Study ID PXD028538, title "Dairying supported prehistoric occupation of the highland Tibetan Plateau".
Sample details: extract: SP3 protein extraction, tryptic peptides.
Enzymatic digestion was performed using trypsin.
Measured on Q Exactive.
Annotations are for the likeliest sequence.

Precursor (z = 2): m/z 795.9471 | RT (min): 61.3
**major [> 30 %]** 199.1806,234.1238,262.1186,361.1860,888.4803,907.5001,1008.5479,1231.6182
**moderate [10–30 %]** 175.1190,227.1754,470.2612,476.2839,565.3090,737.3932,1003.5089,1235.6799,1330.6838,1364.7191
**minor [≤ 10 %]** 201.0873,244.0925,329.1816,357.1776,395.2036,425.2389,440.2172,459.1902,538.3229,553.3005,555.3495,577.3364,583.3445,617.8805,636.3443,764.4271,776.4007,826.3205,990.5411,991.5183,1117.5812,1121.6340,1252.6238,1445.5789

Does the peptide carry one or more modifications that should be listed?
No.

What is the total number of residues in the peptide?
It contains 15 residues.

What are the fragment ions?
[(175.12, "y1"), (199.18, "a2"), (227.18, "b2"), (244.09, "internal EN"), (329.18, "internal NLT"), (357.18, "internal IEN"), (395.20, "y3"), (470.26, "b4"), (555.35, "a5"), (565.31, "y5"), (583.34, "b5"), (636.34, "y6"), (737.39, "y7"), (776.40, "y8-H2O"), (907.50, "y9"), (990.54, "y10-H2O"), (991.52, "y10-NH3"), (1008.55, "y10"), (1121.63, "y11"), (1235.68, "y12"), (1364.72, "y13")]

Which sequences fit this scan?
LIENLTLGTAAVGYR (confident)

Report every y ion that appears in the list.
y1, y3, y5, y6, y7, y9, y10, y11, y12 and y13.

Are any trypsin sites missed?
No, none.

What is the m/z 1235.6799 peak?
The annotation at m/z 1235.6799 is y12, which stands for the last 12 residues (NLTLGTAAVGYR), charge 1+.